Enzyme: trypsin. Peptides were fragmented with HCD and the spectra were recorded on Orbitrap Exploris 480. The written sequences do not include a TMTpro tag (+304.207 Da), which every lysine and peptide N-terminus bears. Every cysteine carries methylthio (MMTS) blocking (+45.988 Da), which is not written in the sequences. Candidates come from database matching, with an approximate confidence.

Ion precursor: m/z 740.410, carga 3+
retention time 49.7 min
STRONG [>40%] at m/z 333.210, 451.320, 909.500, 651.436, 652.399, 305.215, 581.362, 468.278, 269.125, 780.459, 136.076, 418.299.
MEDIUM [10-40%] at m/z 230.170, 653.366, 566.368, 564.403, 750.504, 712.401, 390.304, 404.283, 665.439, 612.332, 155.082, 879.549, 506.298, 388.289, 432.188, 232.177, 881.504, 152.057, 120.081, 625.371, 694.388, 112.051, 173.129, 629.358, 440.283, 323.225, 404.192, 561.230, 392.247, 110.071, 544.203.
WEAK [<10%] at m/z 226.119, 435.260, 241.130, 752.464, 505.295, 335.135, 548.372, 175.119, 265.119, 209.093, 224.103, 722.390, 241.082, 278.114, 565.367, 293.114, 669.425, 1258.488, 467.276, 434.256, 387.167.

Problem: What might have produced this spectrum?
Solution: YIAQEPGNYEVSIK
Confidence in the match: 99%
Close rivals: nothing close

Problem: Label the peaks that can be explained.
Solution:
451.320 y1
909.500 b5
651.436 y3
652.399 b3
305.215 cleaved tag
581.362 b2
468.278 b1
269.125 PGN internal
780.459 b4
136.076 Imm-Y
564.403 y2
750.504 y4
879.549 y5
432.188 PGNY internal
881.504 a5
561.230 PGNYE internal
752.464 a4
335.135 GNY internal

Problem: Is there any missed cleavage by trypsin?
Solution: No.